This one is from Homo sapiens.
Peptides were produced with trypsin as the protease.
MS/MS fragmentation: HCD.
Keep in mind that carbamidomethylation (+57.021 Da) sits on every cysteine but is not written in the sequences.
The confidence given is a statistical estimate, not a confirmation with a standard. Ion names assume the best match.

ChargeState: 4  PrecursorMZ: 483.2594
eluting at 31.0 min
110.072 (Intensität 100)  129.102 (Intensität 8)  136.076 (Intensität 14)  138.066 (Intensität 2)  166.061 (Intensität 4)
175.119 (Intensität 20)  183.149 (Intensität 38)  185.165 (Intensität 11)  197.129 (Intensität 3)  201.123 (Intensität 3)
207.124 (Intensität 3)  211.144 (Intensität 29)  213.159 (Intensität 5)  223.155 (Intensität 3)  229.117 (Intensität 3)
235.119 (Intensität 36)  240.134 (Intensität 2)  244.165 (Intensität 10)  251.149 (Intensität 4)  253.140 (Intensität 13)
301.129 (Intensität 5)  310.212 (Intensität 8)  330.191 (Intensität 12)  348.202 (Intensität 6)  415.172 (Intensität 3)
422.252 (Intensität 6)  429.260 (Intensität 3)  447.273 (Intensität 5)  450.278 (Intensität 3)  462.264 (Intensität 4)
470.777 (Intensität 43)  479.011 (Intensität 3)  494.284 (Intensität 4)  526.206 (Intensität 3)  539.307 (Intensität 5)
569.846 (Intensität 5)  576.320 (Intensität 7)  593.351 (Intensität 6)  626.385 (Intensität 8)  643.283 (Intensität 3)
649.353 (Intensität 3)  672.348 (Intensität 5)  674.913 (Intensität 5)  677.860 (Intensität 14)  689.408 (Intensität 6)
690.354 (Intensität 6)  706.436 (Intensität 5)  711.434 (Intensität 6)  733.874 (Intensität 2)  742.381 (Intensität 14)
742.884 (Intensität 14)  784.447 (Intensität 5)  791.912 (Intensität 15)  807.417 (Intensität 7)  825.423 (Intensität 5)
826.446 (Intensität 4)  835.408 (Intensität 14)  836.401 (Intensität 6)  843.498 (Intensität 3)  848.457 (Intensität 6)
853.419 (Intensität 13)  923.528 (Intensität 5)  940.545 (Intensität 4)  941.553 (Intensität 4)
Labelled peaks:
| m/z | ion |
|---|---|
| 175.119 | y1 |
| 494.284 | y3 |
| 593.351 | y4 |
| 706.436 | y5 |
| 843.498 | y6 |
| 422.252 | y6++ |
| 940.545 | y7 |
| 470.777 | y7++ |
| 539.307 | y8++ |
| 649.353 | y10++ |
| 677.860 | y11++ |
| 742.381 | y12++ |
| 791.912 | y13++ |
| 848.457 | y14++ |
| 235.119 | b2 |
| 348.202 | b3 |
| 447.273 | b4 |
| 690.354 | b7 |
| 853.419 | b8 |
| 689.408 | y5-NH3 |
| 923.528 | y7-NH3 |
| 462.264 | y7-NH3++ |
| 733.874 | y12-NH3++ |
| 330.191 | b3-H2O |
| 429.260 | b4-H2O |
| 672.348 | b7-H2O |
| 835.408 | b8-H2O |
| 207.124 | a2 |
| 825.423 | a8 |
| 183.149 | int(PL-CO) |
| 185.165 | int(LV-CO) |
| 201.123 | int(VE-CO) |
| 211.144 | int(PL) |
| 213.159 | int(LV) |
| 223.155 | int(HI-CO) |
| 229.117 | int(VE) |
| 251.149 | int(HI) |
| 301.129 | int(YH) |
| 310.212 | int(PLV) |
| 415.172 | int(GGYH) |
| 110.072 | imm H |
| 136.076 | imm Y |
| 742.884 | y12++ M+1 |
| 941.553 | y7 M+1 |
Candidates:
#1 HPLVEGGYHPHIVYRR [99%]
Modifications: none; Formula: C89H132N28O21; Neutral mass: 1929.008 Da; Order not fixed by the main ion series: H1-P2, Y14-R15